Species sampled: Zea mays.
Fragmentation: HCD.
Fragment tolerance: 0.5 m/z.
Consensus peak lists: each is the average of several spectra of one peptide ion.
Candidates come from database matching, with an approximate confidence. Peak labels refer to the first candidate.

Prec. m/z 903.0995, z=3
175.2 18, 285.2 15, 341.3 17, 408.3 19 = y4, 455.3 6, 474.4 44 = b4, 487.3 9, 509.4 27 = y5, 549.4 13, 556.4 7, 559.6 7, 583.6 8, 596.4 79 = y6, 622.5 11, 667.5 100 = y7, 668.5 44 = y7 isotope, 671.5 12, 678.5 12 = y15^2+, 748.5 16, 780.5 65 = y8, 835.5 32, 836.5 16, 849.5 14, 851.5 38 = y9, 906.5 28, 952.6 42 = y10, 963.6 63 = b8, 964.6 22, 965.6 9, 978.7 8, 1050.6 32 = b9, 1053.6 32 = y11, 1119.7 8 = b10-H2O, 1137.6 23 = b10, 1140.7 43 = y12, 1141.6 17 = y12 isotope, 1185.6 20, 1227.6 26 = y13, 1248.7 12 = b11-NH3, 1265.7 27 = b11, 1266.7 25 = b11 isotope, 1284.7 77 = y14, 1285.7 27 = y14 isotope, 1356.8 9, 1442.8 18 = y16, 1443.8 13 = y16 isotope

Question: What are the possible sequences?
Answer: RFAVM[Oxidation]NLDSSQSAGSSTTAIASTSSSK (confidence 0.99)

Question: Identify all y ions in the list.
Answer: y4, y5, y6, y7, y8, y9, y10, y11, y12, y13, y14, y15 and y16.

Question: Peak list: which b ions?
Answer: b4, b8, b9, b10 and b11.